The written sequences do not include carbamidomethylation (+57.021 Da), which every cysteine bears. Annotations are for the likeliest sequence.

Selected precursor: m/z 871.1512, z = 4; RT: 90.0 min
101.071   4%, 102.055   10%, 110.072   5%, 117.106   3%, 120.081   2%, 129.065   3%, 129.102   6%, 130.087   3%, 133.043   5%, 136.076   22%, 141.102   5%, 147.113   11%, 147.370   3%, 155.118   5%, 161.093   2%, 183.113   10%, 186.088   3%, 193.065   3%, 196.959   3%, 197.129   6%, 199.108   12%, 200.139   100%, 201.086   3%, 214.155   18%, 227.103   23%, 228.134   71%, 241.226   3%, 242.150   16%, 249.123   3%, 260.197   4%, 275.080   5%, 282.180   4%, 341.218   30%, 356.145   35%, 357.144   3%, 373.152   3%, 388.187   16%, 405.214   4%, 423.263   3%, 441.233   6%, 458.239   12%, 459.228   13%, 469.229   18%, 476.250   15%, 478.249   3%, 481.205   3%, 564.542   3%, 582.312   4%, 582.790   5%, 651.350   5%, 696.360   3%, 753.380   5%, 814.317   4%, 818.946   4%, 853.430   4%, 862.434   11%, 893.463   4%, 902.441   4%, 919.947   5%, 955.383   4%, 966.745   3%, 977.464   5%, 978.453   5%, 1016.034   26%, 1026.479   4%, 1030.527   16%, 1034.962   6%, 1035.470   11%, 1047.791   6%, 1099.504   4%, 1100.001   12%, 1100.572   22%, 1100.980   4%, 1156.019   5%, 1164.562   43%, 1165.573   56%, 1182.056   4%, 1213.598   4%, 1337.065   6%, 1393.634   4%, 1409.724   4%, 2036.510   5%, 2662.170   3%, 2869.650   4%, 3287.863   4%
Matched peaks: {"147.11": "y1", "260.20": "y2", "423.26": "y3", "651.35": "y5", "893.46": "y7", "1030.53": "y8", "1409.72": "y11", "862.43": "y14^2+", "919.95": "y15^2+", "977.46": "y16^2+", "1034.96": "y17^2+", "1099.50": "y18^2+", "1337.07": "y22^2+", "1393.63": "y23^2+", "1047.79": "y26^3+", "228.13": "b2", "341.22": "b3", "696.36": "b6", "129.10": "y1-H2O", "130.09": "y1-NH3", "753.38": "y12-NH3^2+", "853.43": "y14-H2O^2+", "1026.48": "y17-NH3^2+", "200.14": "a2", "356.15": "internal PEE", "469.23": "internal LPEE", "102.06": "Imm-E", "110.07": "Imm-H", "133.04": "Imm-C(cam)", "136.08": "Imm-Y", "1035.47": "y17^2+ iso1"}
Peptide call: NILPEEICN[Deamidated]AEEDDDSNLEHLHLENNYIK, tentative; alternatively NILPEEICNAEEDDDSNLEHLHLENNYIK at M+1, tentative
The extra dalton could be deamidation or an isotope peak.
Protein match: Extracellular matrix protein 2 (ECM2, O94769); Protein's organism: Homo sapiens

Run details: The specimen is from Homo sapiens. Conditions of this sample: material: cerebrospinal fluid; method: label-free nanoLC-MS/MS, Q Exactive DDA Top12. The fragmentation method was HCD.